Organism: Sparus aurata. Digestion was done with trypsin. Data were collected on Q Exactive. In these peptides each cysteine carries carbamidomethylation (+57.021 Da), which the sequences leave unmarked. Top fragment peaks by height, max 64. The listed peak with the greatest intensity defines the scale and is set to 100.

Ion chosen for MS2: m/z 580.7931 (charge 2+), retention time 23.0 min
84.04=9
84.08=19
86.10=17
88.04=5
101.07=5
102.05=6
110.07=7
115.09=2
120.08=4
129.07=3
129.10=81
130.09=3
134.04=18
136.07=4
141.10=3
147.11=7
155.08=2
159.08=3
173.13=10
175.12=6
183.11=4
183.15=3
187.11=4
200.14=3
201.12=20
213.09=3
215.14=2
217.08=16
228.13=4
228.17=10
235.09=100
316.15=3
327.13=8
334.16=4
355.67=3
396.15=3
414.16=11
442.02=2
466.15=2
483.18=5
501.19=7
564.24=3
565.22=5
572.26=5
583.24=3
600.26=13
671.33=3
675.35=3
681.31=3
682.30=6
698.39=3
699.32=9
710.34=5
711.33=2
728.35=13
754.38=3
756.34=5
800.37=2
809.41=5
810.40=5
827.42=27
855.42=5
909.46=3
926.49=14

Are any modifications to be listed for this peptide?
The answer is no.

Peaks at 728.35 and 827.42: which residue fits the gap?
Measured gap 99.07 versus residue mass 99.07: a match to valine (V).

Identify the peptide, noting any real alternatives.
- VKPDNSSVVTD | very high, 98%

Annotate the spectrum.
134.04 [y1], 235.09 [y2], 334.16 [y3], 228.17 [b2], 728.35 [b7], 827.42 [b8], 926.49 [b9], 217.08 [y2-H2O], 316.15 [y3-H2O], 710.34 [b7-H2O], 711.33 [b7-NH3], 355.67 [b7-H2O 2+], 809.41 [b8-H2O], 810.40 [b8-NH3], 909.46 [b9-NH3], 327.13 [int(PDN)], 414.16 [int(PDNS)], 501.19 [int(PDNSS)], 600.26 [int(PDNSSV)], 84.08 [imm K-NH3], 88.04 [imm D]

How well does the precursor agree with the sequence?
Calculation gives m/z 580.7933, hence an error of -0.4 ppm.

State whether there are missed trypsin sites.
No missed cleavages.

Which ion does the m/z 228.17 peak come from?
The identity of the m/z 228.17 peak is b2: the first 2 residues (VK), charge 1+.

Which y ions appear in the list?
y1, y2 and y3.